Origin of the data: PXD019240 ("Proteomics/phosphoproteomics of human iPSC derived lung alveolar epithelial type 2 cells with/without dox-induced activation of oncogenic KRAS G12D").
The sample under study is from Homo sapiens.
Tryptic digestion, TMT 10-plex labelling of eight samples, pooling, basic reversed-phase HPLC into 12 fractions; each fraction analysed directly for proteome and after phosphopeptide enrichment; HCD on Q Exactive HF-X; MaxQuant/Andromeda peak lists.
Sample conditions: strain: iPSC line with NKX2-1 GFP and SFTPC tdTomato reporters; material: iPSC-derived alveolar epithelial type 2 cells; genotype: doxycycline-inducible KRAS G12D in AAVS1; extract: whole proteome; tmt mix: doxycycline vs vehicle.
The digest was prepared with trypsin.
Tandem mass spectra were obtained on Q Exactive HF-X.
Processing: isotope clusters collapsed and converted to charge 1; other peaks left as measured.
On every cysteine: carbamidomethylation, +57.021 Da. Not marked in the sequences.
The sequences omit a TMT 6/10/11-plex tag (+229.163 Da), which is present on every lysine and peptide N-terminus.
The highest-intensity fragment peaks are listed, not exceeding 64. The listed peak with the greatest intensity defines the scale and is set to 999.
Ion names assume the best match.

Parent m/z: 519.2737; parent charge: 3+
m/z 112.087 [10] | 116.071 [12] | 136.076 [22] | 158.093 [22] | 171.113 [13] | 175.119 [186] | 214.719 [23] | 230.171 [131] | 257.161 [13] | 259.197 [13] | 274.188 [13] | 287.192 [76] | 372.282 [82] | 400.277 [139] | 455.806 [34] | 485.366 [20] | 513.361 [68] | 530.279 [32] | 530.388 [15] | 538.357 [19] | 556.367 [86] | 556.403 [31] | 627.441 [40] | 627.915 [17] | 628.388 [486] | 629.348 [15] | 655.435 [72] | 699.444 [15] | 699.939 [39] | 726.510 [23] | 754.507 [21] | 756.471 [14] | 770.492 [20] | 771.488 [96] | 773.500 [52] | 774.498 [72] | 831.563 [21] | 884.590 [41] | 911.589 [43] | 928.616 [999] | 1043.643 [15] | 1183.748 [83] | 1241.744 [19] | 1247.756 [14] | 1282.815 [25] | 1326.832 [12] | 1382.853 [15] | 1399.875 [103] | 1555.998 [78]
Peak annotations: y1+ +R (175.119), b1+ +G (287.192), b3+ +NE (530.279), b4+ +V (629.348), y1-NH3+ (158.093), a1+ (259.197), imm R-NH3 (112.087), imm Y (136.076), whole tag (230.171)
First choice: GNEVLYNGFTGR
Probability: 0.90
Chemical formula: C66[13C]4H107N18[15N]O21 | Bonds covered: 4 of 11 | Source protein: DNA-directed RNA polymerase II subunit RPB2 (POLR2B, P30876) | Protein's organism: Homo sapiens | Neutral mass: 1554.799 Da